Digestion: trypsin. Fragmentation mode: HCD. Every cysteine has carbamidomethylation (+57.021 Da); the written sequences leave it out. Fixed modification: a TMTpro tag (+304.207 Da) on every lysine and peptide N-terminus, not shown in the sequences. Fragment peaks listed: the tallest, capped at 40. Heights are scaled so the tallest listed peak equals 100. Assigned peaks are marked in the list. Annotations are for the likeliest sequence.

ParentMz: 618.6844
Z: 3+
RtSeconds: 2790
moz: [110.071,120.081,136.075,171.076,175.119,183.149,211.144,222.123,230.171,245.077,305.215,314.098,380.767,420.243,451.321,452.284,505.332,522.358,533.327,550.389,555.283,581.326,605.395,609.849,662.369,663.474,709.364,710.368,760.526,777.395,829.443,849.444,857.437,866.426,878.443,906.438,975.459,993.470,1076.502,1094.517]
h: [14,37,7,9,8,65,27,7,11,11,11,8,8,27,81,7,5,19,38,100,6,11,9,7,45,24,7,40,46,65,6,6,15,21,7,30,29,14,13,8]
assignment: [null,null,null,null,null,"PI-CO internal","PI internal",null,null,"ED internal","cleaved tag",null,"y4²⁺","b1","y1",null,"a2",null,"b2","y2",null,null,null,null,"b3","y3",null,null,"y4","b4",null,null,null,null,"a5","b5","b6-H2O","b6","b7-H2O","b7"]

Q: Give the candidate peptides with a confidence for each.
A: DLEDESTPIVK, very strong

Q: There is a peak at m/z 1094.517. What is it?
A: m/z: 1094.517 | Ion: b7 | Description: the first 7 residues (DLEDEST), charge 1+

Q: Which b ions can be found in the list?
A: b1, b2, b3, b4, b5, b6 and b7.

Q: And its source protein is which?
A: Endoplasmic reticulum transmembrane helix translocase (ATP13A1, Q9HD20), residues 940 to 950.